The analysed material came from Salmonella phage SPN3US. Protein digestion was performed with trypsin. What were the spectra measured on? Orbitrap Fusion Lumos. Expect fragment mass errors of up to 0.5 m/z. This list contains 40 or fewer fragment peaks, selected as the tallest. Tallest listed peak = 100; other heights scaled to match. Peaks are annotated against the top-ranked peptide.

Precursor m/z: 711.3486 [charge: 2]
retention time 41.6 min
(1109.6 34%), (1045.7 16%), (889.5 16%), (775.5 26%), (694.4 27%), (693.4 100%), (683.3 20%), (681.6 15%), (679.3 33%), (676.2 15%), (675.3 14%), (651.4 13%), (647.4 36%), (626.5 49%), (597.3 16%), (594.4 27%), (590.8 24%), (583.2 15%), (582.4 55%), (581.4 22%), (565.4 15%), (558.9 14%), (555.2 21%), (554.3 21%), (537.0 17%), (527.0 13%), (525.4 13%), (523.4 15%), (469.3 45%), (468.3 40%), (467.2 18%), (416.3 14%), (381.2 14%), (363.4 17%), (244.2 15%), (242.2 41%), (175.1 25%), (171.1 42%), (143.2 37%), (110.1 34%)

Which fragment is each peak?
626.5 = y11++ | 171.1 = b2 | 242.2 = b3 | 143.2 = a2 | 647.4 = b7 | 1109.6 = y9 | 775.5 = y6 | 175.1 = y1 | 590.8 = y10++ | 555.2 = y9++ | 889.5 = y7 | 676.2 = y12++ | 416.3 = y3 | 527.0 = y8++

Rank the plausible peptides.
AVAAGM[+31.9898]NPM[+15.9949]DLKR [0.90]

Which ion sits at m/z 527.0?
The annotation at m/z 527.0 is y8++, which stands for the last 8 residues (MNPMDLKR), charge 2+.

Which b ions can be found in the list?
b2, b3 and b7.